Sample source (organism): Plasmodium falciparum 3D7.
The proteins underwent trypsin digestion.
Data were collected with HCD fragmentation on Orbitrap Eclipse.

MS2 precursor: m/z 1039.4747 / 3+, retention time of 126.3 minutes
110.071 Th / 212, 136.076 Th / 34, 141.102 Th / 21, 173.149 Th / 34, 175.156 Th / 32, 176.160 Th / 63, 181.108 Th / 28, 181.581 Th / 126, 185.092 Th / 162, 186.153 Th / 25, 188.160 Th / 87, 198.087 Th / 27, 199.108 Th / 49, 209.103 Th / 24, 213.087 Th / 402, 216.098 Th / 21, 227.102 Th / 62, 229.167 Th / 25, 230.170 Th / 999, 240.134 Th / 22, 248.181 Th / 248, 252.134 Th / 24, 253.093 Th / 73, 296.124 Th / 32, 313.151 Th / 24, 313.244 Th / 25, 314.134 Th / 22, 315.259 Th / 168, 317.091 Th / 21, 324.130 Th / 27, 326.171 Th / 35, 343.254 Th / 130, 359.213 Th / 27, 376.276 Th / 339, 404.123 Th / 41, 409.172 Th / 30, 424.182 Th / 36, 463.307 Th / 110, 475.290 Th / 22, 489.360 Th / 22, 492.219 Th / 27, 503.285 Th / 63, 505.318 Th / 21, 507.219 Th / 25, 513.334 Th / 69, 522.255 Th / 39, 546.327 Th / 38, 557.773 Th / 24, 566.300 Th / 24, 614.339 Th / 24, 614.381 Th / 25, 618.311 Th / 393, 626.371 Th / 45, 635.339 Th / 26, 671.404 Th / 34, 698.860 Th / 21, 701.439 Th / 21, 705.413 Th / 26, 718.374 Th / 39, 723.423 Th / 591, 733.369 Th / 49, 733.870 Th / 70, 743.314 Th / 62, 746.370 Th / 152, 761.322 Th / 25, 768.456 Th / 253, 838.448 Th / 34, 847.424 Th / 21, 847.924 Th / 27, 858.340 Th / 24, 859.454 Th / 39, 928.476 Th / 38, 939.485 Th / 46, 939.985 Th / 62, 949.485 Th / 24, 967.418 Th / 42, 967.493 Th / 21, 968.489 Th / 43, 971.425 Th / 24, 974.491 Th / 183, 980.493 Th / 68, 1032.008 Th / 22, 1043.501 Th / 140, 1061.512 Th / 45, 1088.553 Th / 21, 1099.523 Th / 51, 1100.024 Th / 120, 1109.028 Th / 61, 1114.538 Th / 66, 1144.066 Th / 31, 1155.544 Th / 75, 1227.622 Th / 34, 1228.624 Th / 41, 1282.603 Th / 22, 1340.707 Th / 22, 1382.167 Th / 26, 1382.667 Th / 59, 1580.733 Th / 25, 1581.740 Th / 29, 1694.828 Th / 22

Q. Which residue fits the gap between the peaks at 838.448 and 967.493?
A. The observed gap, 129.045, agrees with the residue mass of glutamate (E), 129.043.

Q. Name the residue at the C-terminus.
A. Lysine, i.e. K.

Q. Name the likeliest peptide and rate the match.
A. (+229.16)-IC(+57.02)DQIS(+79.97)DAILDS(+79.97)C(+57.02)LREDPYSK(+229.16), probability 0.99

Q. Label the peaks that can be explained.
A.
- Y immonium, 136.076
- cleaved tag, 230.170
- a1+, 315.259
- b1+, 343.254
- y1+, 376.276
- internal C(+57.02)DQ, 404.123
- y2+, 463.307
- a2+, 475.290
- b2+, 503.285
- b3+, 618.311
- y3+, 626.371
- y9++, 698.860
- y4-H2O+, 705.413
- a4+, 718.374
- y4+, 723.423
- y10-H3PO4++, 733.369
- y10-H3PO4++ M+1, 733.870
- b4+, 746.370
- y5+, 838.448
- y12-H3PO4++, 847.424
- y12-H3PO4++ M+1, 847.924
- b5+, 859.454
- b6-H3PO4+, 928.476
- y14-H3PO4++, 939.485
- y14-H3PO4++ M+1, 939.985
- y6-H2O+, 949.485
- y6+, 967.493
- b7-H3PO4+, 1043.501
- b8-H3PO4+, 1114.538
- b9-H3PO4+, 1227.622
- b9-H3PO4+ M+1, 1228.624
- b10-H3PO4+, 1340.707

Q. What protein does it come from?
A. S-adenosylmethionine synthase (PF3D7_0922200, Q7K6A4), residues 26 to 46.

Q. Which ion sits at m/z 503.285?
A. The peak at m/z 503.285 is the ion b2+, which here means the first 2 residues (IC), charge 1+.

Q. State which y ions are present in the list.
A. y1, y2, y3, y4, y5, y6 and y9.

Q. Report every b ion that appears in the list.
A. b1, b2, b3, b4 and b5.